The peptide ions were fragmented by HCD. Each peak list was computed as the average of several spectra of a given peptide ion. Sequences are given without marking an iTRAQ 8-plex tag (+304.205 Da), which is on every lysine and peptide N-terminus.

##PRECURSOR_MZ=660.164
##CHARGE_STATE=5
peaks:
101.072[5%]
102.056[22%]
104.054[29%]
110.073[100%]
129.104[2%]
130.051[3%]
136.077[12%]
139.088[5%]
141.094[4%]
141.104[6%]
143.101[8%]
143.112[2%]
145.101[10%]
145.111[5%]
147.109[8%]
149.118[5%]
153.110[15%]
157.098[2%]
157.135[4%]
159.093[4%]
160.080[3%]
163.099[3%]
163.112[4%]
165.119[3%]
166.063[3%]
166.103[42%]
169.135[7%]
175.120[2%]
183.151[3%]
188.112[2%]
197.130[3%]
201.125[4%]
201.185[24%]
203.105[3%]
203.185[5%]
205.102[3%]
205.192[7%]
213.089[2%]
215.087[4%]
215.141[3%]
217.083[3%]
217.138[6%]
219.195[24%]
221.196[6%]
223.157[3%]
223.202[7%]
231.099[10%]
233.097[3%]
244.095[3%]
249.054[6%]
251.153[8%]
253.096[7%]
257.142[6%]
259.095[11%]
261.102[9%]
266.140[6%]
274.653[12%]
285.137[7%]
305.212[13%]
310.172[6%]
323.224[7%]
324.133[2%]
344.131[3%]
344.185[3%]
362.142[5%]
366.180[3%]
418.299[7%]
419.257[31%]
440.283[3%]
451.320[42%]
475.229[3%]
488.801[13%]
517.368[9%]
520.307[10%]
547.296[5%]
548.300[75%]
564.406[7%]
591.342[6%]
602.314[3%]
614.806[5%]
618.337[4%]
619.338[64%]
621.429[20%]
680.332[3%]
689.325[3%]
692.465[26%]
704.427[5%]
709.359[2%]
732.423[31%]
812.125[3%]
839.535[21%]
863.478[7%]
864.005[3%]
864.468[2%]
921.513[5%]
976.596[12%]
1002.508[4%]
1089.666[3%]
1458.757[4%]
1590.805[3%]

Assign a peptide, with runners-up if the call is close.
NEALMTEILHDHAIDTVIHFAGLK (prob. 99%)

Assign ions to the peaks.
{"Imm-E": 102.06, "Imm-M": 104.05, "Imm-H": 110.07, "internal TV": 201.13, "internal TE-CO": 203.11, "internal MT-CO": 205.10, "internal TE-H2O": 213.09, "internal MT-H2O": 215.09, "internal DT": 217.08, "internal LH-CO": 223.16, "internal TE": 231.10, "internal MT": 233.10, "internal LH": 251.15, "internal HD": 253.10, "internal HF-CO": 257.14, "internal HF": 285.14, "intact tag": 305.21, "internal DHA": 324.13, "internal MTE-H2O": 344.13, "internal TEI": 344.19, "internal MTE": 362.14, "internal LHD": 366.18, "b1": 419.26, "y1": 451.32, "internal LMTE": 475.23, "y6^2+": 488.80, "a2": 520.31, "b2": 548.30, "y2": 564.41, "a3": 591.34, "b3-NH3": 602.31, "b3": 619.34, "y3": 621.43, "y4": 692.47, "a4": 704.43, "b4": 732.42, "y19^3+": 812.13, "y5": 839.54, "y6": 976.60}